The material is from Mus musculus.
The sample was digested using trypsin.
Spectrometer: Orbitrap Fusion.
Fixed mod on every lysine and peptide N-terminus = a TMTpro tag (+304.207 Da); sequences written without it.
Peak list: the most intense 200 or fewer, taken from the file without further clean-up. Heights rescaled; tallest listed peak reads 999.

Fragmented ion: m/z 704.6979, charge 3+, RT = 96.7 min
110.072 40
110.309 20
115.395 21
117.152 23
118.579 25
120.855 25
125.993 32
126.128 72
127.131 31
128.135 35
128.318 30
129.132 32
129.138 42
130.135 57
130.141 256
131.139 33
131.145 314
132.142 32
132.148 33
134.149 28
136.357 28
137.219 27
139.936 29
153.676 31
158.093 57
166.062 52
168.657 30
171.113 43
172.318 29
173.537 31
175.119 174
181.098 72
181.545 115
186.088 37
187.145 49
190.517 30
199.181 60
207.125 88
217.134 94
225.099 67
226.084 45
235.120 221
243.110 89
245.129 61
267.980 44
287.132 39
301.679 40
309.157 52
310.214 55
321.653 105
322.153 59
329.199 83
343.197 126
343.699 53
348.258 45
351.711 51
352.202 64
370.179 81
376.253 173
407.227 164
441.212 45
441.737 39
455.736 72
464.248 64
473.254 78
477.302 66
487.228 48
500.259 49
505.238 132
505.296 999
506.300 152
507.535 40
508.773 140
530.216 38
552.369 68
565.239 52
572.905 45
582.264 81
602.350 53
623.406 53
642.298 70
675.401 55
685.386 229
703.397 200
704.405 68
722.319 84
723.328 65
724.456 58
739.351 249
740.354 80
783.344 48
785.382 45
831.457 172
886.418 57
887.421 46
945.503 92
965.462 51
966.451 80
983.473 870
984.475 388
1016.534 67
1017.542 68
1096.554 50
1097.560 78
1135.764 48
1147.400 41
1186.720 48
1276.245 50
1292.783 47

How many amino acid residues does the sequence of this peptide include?
17 residues long.

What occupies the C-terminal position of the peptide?
Arginine, R.

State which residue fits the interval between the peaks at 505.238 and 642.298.
Gap of 137.060 observed, consistent with residue mass 137.059 for histidine (H).

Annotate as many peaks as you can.
y1+ at 175.119, y5+ at 505.238, y6+ at 642.298, y6++ at 321.653, y7+ at 739.351, y7++ at 370.179, y8+ at 886.418, y9+ at 983.473, y10+ at 1096.554, b1+ at 376.253, b2+ at 505.296, b3+ at 602.350, b5+ at 831.457, b6+ at 945.503, b7+ at 1016.534, y1-NH3+ at 158.093, y5-H2O+ at 487.228, y7-NH3+ at 722.319, y9-H2O+ at 965.462, y9-NH3+ at 966.451, b4-H2O+ at 685.386, a1+ at 348.258, a2+ at 477.302, internal NA at 186.088, internal PH-CO at 207.125, internal PF-CO at 217.134, internal HS at 225.099, internal PH at 235.120, internal QN at 243.110, internal PF at 245.129, internal PHS at 322.153, internal PTQN at 441.212, internal PHSAGD at 565.239, imm(H) at 110.072, tag reporter at 126.128, tag reporter at 127.131, tag reporter at 128.135, tag reporter at 129.132, tag reporter at 129.138, tag reporter at 130.135, tag reporter at 130.141, tag reporter at 131.139, tag reporter at 131.145, tag reporter at 132.142, tag reporter at 132.148, tag reporter at 134.149, b2+ isotope at 506.300, y7-NH3+ isotope at 723.328, y7+ isotope at 740.354, y8+ isotope at 887.421, y9+ isotope at 984.475, b7+ isotope at 1017.542

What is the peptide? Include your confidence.
AEPTQNALPFPHSAGDR [0.99]